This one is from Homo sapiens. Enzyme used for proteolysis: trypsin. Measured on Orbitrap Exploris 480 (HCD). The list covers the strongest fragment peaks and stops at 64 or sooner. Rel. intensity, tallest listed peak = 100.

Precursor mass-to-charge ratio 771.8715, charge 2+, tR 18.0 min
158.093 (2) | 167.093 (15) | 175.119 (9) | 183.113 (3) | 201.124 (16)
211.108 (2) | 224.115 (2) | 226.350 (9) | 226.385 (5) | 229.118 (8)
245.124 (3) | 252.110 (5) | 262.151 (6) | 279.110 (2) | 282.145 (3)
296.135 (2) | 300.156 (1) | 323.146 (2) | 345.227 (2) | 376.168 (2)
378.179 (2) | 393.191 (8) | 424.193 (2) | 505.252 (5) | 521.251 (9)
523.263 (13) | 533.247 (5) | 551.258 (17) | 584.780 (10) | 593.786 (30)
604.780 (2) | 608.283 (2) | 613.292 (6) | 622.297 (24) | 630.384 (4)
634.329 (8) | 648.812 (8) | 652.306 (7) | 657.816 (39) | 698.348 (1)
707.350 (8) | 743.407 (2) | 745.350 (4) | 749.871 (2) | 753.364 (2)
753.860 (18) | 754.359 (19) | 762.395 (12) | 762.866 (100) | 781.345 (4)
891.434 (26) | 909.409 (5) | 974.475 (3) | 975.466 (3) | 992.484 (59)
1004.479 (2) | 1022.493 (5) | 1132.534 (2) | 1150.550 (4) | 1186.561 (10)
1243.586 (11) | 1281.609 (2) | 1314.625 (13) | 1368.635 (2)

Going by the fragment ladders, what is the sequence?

The precursor, m/z 771.8715 with charge state 2+, has neutral mass 1541.728 Da.

y ions: C-terminus first, starting mass water plus a proton (19.018):
y1 175.119: +156.101 = R
y2 262.151: +87.032 = S
y3 393.191: +131.040 = M
y4 521.251: +128.060 = Q
y5 634.329: +113.078 = L/I
y6 762.395: +128.066 = Q
y7 891.434: +129.039 = E
y8 992.484: +101.050 = T
y9 1186.561: +194.077 = H(+57.02)
y10 1243.586: +57.025 = G
y11 1314.625: +71.039 = A
Remaining mass between the last y ion and MH+: 228.11 = a gap that may be D + L/I, or E + V, or M + P (this step gives no order)

The b ions, taken from the N-terminus, build up from a proton (1.007):
b2 229.118: +228.111 = a gap that may be D + L/I, or E + V, or M + P (this step gives no order)
b3 300.156: +71.038 = A
b5 551.258: +251.102 = a gap that may be H + N (this step gives no order)
b6 652.306: +101.048 = T
b7 781.345: +129.039 = E
b8 909.409: +128.064 = Q
b9 1022.493: +113.084 = L/I
b10 1150.550: +128.057 = Q
b12 1368.635: +218.085 = a gap that may be A + M(+15.99), or M + S (this step gives no order)
Going from the last b ion to the whole peptide (MH+ minus water): 156.09 = R

Result: [gap 228.111]AGH[Carbamidomethyl]TEQLQMSR, incomplete where a mass is shown. L stands for leucine or isoleucine, which have the same mass.

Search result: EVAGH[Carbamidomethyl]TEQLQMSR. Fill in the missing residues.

Gap 228.111 -> EV (228.111)
The peptide's calculated mass is 1541.726 Da.

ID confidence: strong
Peaks accounted for: 158.09 is y1-NH3; 175.12 is y1; 201.12 is a2; 211.11 is b2-H2O; 224.12 is int. GH[Carbamidomethyl]-CO; 229.12 is b2; 245.12 is y2-NH3; 252.11 is int. GH[Carbamidomethyl]; 262.15 is y2; 282.15 is b3-H2O; 296.14 is int. H[Carbamidomethyl]T; 300.16 is b3; 323.15 is int. AGH[Carbamidomethyl]; 376.17 is y3-NH3; 393.19 is y3; 424.19 is int. AGH[Carbamidomethyl]T; 521.25 is y4; 523.26 is a5; 533.25 is b5-H2O; 551.26 is b5; 584.78 is y9-H2O^2; 593.79 is y9^2; 613.29 is y10-H2O^2; 622.30 is y10^2; 634.33 is y5; 648.81 is y11-H2O^2; 652.31 is b6; 657.82 is y11^2; 698.35 is y12-H2O^2; 707.35 is y12^2; 762.40 is y6; 762.87 is p-H2O^2; 781.35 is b7; 891.43 is y7; 909.41 is b8; 974.48 is y8-H2O; 975.47 is y8-NH3; 992.48 is y8; 1004.48 is b9-H2O; 1022.49 is b9; 1132.53 is b10-H2O; 1150.55 is b10; 1186.56 is y9; 1243.59 is y10; 1314.63 is y11; 1368.64 is b12